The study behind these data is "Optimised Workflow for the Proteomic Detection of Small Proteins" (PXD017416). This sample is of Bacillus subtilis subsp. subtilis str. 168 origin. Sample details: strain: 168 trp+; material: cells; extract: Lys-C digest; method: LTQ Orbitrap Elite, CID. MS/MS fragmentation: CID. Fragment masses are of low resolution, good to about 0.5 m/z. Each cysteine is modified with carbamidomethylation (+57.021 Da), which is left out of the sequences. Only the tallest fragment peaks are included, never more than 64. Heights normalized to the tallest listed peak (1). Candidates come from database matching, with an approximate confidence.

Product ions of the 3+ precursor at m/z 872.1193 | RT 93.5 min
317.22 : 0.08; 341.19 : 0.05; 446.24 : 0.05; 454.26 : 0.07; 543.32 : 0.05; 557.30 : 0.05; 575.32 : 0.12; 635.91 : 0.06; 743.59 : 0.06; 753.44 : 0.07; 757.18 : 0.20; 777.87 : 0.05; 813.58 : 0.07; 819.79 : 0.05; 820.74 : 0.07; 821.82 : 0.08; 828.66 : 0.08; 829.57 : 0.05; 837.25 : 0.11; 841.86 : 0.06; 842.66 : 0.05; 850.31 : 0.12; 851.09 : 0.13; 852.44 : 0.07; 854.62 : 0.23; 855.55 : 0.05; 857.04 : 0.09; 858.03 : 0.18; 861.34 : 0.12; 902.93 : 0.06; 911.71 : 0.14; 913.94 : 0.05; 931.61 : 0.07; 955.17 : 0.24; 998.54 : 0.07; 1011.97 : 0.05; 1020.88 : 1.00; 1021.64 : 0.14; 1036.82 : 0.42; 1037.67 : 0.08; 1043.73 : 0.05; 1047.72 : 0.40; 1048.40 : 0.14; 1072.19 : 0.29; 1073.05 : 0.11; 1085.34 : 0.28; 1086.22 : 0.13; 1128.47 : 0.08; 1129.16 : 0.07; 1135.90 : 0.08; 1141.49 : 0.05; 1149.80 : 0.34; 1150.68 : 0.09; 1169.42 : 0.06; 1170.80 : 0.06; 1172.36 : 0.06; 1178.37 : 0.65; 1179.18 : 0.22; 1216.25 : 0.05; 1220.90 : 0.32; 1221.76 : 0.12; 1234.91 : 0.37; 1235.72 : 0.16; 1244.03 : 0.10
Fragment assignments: y3 at 317.22; y4 at 446.24; y5-18 at 557.30; y5 at 575.32; b11^2 at 635.91; b7 at 753.44; b13^2 at 757.18; b8 at 854.62; b8 iso1 at 855.55; y8 at 861.34; y16^2 at 931.61; b18^2 at 1020.88; b19^2 at 1085.34; b20^2 at 1149.80; b21^2 at 1178.37; b22^2 at 1234.91
Candidates, best first: {"[Gln->pyro-Glu]-QSSVRVLTPYRLEQLNGDEEGIK": "99%"}
Molecular formula: C113H184N32O39
Calculated mass: 2613.3398 Da
Bond coverage: 10 of 22
Source protein: Ferredoxin--NADP reductase 1 (ycgT, O31475)
Residues: 202-224
Protein's organism: Bacillus subtilis
Order not fixed by the main ion series: Q1-L7, P9-R11, L12-E13, Q14-L15, N16-D18